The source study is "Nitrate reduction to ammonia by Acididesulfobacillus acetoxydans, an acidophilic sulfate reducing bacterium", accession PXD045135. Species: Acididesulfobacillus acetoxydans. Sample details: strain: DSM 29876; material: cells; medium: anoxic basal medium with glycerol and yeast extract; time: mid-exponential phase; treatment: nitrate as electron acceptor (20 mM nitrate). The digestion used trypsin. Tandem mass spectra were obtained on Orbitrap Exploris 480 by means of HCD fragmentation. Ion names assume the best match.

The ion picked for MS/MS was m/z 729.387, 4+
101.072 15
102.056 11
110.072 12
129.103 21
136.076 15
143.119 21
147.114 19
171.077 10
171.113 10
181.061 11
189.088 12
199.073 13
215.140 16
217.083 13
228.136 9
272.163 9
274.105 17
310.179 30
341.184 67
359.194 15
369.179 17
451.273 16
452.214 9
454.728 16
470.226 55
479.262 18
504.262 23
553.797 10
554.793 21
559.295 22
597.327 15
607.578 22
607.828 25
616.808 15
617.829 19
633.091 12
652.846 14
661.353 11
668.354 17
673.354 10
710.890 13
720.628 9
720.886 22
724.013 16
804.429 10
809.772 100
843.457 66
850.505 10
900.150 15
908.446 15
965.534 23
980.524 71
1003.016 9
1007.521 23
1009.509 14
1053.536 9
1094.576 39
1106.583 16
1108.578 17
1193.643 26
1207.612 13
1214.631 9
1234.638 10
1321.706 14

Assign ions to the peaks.
147.114: y1 +K, 310.179: y2 +Y, 850.505: y7, 965.534: y8 +D, 1094.576: y9 +E, 1193.643: y10 +V, 597.327: y10²⁺, 1321.706: y11 +Q, 661.353: y11²⁺, 710.890: y12²⁺ +V, 980.524: y17²⁺, 809.772: y21³⁺, 843.457: y22³⁺ +T, 900.150: y24³⁺ +GI, 217.083: b2 +ES, 274.105: b3 +G, 129.103: y1-H2O, 652.846: y11-NH3²⁺, 199.073: b2-H2O, 369.179: b4-H2O, 470.226: b5-H2O, 102.056: a1, 189.088: a2, 143.119: internal-GI-CO, 171.113: internal-GI, 215.140: internal-IT, 228.136: internal-VQ, 272.163: internal-GIT, 359.194: internal-SGIT, 101.072: Imm-Q, 136.076: Imm-Y

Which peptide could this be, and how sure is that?
ESGITPVDRPEVDVVQVEDGKELIYK (0.99)